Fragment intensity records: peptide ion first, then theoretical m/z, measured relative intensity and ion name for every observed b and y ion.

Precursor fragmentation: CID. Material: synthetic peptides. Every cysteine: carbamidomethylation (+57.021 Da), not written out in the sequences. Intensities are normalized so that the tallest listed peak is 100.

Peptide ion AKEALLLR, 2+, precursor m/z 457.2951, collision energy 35
175.119	3	y1
200.139	20	b2
257.155	1	b5(2+)
288.203	6	y2
293.208	1	y5(2+)
329.182	13	b3
400.219	5	b4
401.287	14	y3
421.777	16	y7(2+)
513.303	6	b5
514.371	15	y4
585.408	36	y5
626.387	5	b6
714.451	100	y6
739.471	5	b7
842.546	1	y7

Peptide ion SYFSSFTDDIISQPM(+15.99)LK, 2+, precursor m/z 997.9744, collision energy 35
398.171	3	b3
407.232	2	y3
473.276	1	y8(2+)
485.203	2	b4
504.285	98	y4
572.235	1	b5
588.302	1	y10(2+)
632.344	13	y5
712.361	1	y12(2+)
719.304	100	b6
719.376	100	y6
755.877	1	y13(2+)
799.393	2	y14(2+)
820.351	3	b7
832.460	40	y7
872.927	9	y15(2+)
935.378	5	b8
945.544	11	y8
954.458	1	y16(2+)
1050.405	5	b9
1060.571	12	y9
1163.489	17	b10
1175.598	17	y10
1276.573	56	b11
1276.645	56	y11
1363.605	10	b12
1423.714	10	y12
1491.664	37	b13
1510.746	6	y13
1588.717	1	b14
1597.778	5	y14
1735.752	1	b15
1744.846	1	y15
1848.836	2	b16

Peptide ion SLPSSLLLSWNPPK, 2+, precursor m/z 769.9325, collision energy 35
244.166	5	y2
298.176	1	b3
341.218	42	y3
385.208	1	b4
421.232	1	y7(2+)
455.261	9	y4
472.240	1	b5
534.316	1	y9(2+)
585.324	4	b6
621.348	1	y11(2+)
641.341	14	y5
669.874	100	y12(2+)
698.408	6	b7
726.417	2	y13(2+)
728.373	33	y6
811.492	10	b8
841.457	15	y7
898.524	6	b9
954.541	11	y8
1067.625	6	y9
1084.604	4	b10
1154.657	2	y10
1198.647	56	b11
1241.689	1	y11
1295.699	3	b12
1338.742	4	y12
1392.752	1	b13

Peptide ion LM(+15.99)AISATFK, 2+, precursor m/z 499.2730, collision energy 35
147.113	2	y1
261.127	17	b2
277.153	1	y5(2+)
294.181	2	y2
332.164	13	b3
369.213	1	y7(2+)
395.229	2	y3
442.731	16	y8(2+)
445.248	5	b4
466.266	3	y4
532.280	1	b5
553.298	20	y5
603.317	1	b6
666.382	19	y6
704.365	1	b7
737.419	100	y7
851.433	1	b8
884.455	5	y8

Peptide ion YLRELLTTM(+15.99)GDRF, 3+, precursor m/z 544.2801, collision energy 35
166.086	6	y1
217.132	1	b3(2+)
219.111	1	y3(2+)
277.155	4	b2
321.139	16	y5(2+)
322.187	9	y2
338.195	5	b5(2+)
371.663	62	y6(2+)
394.737	17	b6(2+)
422.187	42	y7(2+)
433.256	7	b3
437.214	16	y3
445.261	17	b7(2+)
478.729	15	y8(2+)
494.236	100	y4
495.785	42	b8(2+)
535.271	21	y9(2+)
562.298	7	b4
569.302	18	b9(2+)
597.813	5	b10(2+)
641.271	83	y5
655.326	6	b11(2+)
675.382	22	b5
677.843	12	y11(2+)
733.377	33	b12(2+)
734.385	10	y12(2+)
742.319	32	y6
788.466	43	b6
843.367	21	y7
889.514	23	b7
956.451	2	y8
990.562	5	b8

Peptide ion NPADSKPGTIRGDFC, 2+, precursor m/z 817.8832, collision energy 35
283.140	2	b3
326.117	1	y2
384.188	1	b8(2+)
398.167	11	b4
434.703	1	y7(2+)
434.712	1	b9(2+)
441.144	1	y3
463.213	1	y8(2+)
485.199	7	b5
491.254	1	b10(2+)
498.165	1	y4
511.740	2	y9(2+)
569.304	1	b11(2+)
575.787	2	y10(2+)
613.294	9	b6
619.303	17	y11(2+)
654.266	4	y5
655.328	19	b13(2+)
676.817	10	y12(2+)
710.347	3	b7
712.335	10	y13(2+)
728.863	10	b14(2+)
760.862	19	y14(2+)
767.350	3	y6
767.368	3	b8
868.398	2	y7
868.416	2	b9
925.420	2	y8
981.500	2	b10
1022.472	100	y9
1137.601	2	b11
1150.567	6	y10
1194.623	1	b12
1237.599	19	y11
1309.650	2	b13
1352.626	9	y12
1423.663	1	y13
1456.718	1	b14

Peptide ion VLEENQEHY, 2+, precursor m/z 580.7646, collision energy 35
182.081	1	y1
213.160	25	b2
319.140	7	y2
342.202	7	b3
345.646	1	y5(2+)
448.183	16	y3
471.245	7	b4
474.688	15	y7(2+)
490.228	8	b8(2+)
531.230	25	y8(2+)
585.288	1	b5
690.284	20	y5
713.346	3	b6
819.327	35	y6
842.389	3	b7
948.369	100	y7
979.448	2	b8
1061.453	5	y8

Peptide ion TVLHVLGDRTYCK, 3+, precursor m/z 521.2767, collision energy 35
147.113	1	y1
201.123	7	b2
226.137	1	b4(2+)
275.671	1	b5(2+)
286.131	1	y4(2+)
307.143	1	y2
314.207	1	b3
332.213	1	b6(2+)
360.724	1	b7(2+)
364.181	4	y5(2+)
418.237	1	b8(2+)
421.695	1	y6(2+)
450.206	4	y7(2+)
451.266	3	b4
470.207	1	y3
496.288	2	b9(2+)
506.748	12	y8(2+)
546.812	1	b10(2+)
550.335	2	b5
556.282	20	y9(2+)
571.254	1	y4
624.811	37	y10(2+)
628.343	4	b11(2+)
663.419	2	b6
681.353	100	y11(2+)
708.359	3	b12(2+)
720.440	1	b7
727.356	1	y5
730.888	1	y12(2+)
835.467	1	b8
842.383	1	y6
899.404	2	y7
991.568	1	b9
1012.488	2	y8
1092.616	1	b10
1111.556	1	y9
1255.679	1	b11

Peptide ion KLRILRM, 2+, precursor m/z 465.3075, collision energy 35
150.058	3	y1
242.186	2	b2
256.189	1	b4(2+)
306.159	3	y2
312.731	2	b5(2+)
344.718	6	y5(2+)
390.782	100	b6(2+)
398.287	9	b3
401.260	28	y6(2+)
419.243	8	y3
511.371	2	b4
532.328	16	y4
624.456	11	b5
688.429	3	y5
780.557	2	b6
801.513	2	y6

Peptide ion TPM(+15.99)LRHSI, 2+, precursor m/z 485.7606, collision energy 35
199.108	5	b2
219.134	15	y2
256.651	1	y4(2+)
313.193	1	y5(2+)
346.143	6	b3
356.193	12	y3
376.697	16	b6(2+)
386.710	52	y6(2+)
420.213	85	b7(2+)
435.237	100	y7(2+)
459.227	5	b4
512.294	13	y4
615.328	13	b5
625.378	18	y5
752.387	20	b6
772.413	17	y6
839.419	1	b7
869.466	1	y7

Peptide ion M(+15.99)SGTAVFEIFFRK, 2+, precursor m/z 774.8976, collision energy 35
235.075	2	b2
292.096	2	b3
303.214	5	y2
393.144	3	b4
420.242	1	y6(2+)
450.282	12	y3
464.181	3	b5
493.777	2	y7(2+)
543.311	2	y8(2+)
563.249	7	b6
597.351	46	y4
629.353	7	y10(2+)
657.864	23	y11(2+)
701.380	10	y12(2+)
701.845	10	b12(2+)
710.318	41	b7
710.435	41	y5
839.360	39	b8
839.477	39	y6
952.444	7	b9
986.546	100	y7
1085.614	42	y8
1099.513	3	b10
1156.651	27	y9
1246.581	2	b11
1257.699	7	y10
1314.720	8	y11
1401.753	3	y12
1402.682	5	b12

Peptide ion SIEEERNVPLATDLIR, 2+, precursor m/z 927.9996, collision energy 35
288.203	2	y2
330.166	1	b3
401.287	56	y3
459.209	3	b4
479.235	2	b8(2+)
499.306	6	y9(2+)
516.314	9	y4
556.327	2	y10(2+)
584.304	4	b10(2+)
588.251	4	b5
617.362	6	y5
634.378	42	y11(2+)
670.346	2	b12(2+)
688.399	15	y6
698.899	65	y12(2+)
727.860	6	b13(2+)
744.352	26	b6
763.420	69	y13(2+)
784.402	4	b14(2+)
801.483	5	y7
827.942	17	y14(2+)
840.944	14	b15(2+)
858.395	17	b7
884.484	16	y15(2+)
898.536	100	y8
957.464	36	b8
997.604	18	y9
1054.516	6	b9
1111.647	58	y10
1167.600	11	b10
1238.638	13	b11
1267.748	1	y11
1339.685	3	b12
1396.791	1	y12
1454.712	89	b13
1525.833	1	y13
1567.796	10	b14
1680.880	33	b15

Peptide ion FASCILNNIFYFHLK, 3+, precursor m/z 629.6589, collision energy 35
199.132	1	y3(2+)
219.113	16	b2
260.197	2	y2
272.666	1	y4(2+)
306.145	4	b3
354.197	3	y5(2+)
397.256	3	y3
427.732	22	y6(2+)
466.175	3	b4
484.274	4	y7(2+)
541.295	9	y8(2+)
544.324	12	y4
579.260	8	b5
598.317	18	y9(2+)
654.859	19	y10(2+)
692.344	6	b6
707.388	26	y5
711.401	36	y11(2+)
806.387	4	b7
814.390	4	b13(2+)
854.456	100	y6
870.932	36	b14(2+)
920.429	17	b8
967.540	5	y7
1033.514	7	b9
1081.583	2	y8
1180.582	1	b10
1195.626	2	y9
1308.710	1	y10
1343.645	1	b11
1421.794	1	y11
1490.714	1	b12